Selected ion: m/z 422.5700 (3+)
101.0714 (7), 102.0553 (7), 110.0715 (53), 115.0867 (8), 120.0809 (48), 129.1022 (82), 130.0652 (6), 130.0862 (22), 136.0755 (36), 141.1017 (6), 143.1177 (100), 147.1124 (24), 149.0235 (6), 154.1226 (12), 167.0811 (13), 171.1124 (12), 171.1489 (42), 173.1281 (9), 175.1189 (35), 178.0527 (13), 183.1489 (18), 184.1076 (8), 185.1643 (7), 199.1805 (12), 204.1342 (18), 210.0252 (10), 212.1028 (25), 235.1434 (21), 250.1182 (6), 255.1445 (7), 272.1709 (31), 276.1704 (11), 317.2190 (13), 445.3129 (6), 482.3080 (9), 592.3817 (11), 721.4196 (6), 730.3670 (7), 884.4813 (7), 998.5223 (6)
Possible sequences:
1. GIPNYEFKLGK	almost certain
Modified residues: none
Calculated monoisotopic mass: 1264.6816 Da
Precursor error: +5.2 ppm
Backbone bonds with an ion: 9 of 10
Protein match: Ubiquitin recognition factor in ER-associated degradation protein 1 (UFD1, Q92890)
Position in protein: 257-267
Protein's organism: Homo sapiens
Observed mass: 1264.688 Da
Stretches of unproven order: G1-I2
Fragment annotation: a2 = 143.1177, y1-H2O = 129.1022, imm. F = 120.0809, imm. Y = 136.0755, y1 = 147.1124, y1-NH3 = 130.0862, y2 = 204.1342, y3 = 317.2190, b2 = 171.1124, y5 = 592.3817, y7 = 884.4813, imm. E = 102.0553, y8 = 998.5223, y6 = 721.4196, y4 = 445.3129

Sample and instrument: Source organism: Homo sapiens. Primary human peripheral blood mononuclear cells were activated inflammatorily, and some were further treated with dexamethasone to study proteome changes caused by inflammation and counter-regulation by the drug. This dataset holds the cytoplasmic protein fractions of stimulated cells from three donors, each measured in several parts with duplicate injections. Peptides were generated by digestion with trypsin. Ion dissociation was performed by HCD.